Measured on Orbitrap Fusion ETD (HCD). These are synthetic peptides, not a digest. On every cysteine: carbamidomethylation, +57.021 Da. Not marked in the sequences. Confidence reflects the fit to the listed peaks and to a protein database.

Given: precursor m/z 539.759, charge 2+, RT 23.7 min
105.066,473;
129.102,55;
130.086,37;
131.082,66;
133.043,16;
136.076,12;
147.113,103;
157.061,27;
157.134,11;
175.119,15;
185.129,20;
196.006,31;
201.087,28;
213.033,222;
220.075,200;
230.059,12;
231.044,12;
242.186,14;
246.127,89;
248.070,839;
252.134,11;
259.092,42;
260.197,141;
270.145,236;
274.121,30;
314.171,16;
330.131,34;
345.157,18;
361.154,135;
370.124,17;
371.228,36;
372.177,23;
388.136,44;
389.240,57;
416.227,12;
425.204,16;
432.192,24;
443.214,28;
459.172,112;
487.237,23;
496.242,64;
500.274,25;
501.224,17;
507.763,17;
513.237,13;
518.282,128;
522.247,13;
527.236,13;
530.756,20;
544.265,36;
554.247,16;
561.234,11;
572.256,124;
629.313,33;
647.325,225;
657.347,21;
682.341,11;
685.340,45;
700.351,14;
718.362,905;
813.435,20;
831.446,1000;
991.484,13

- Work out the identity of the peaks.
  y1 +K (147.113); y2 +I (260.197); y3 +E (389.240); y4 +E (518.282); y5 +E (647.325); y6 +A (718.362); y7 +L (831.446); y7^2 (416.227); y8 +C (991.484); y8^2 (496.242); b2 +SC (248.070); b3 +L (361.154); b4 +A (432.192); b5 +E (561.234); y1-H2O (129.102); y1-NH3 (130.086); y2-H2O (242.186); y3-H2O (371.228); y4-H2O (500.274); y5-H2O (629.313); y6-H2O (700.351); y7-H2O (813.435); y8-H2O^2 (487.237); b2-H2O (230.059); a2 (220.075); precursor-H2O^2 (530.756); internal LA-CO (157.134); internal LA (185.129); internal AE (201.087); internal CL-CO (246.127); internal EE (259.092); internal CL (274.121); internal LAE (314.171); internal AEE (330.131); internal CLA (345.157); internal EEE-H2O (370.124); internal EEI (372.177); internal EEE (388.136); internal LAEE (443.214); internal AEEE (459.172); internal EEEI (501.224); imm C(cam) (133.043)

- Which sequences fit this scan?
  1. SCLAEEEIK (0.99)

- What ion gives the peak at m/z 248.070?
  mz=248.070; ion=b2; description=the first 2 residues (SC), charge 1+

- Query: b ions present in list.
  b2, b3, b4 and b5.

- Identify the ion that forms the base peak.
  m/z 831.446 corresponds to y7, i.e. the last 7 residues (LAEEEIK), charge 1+.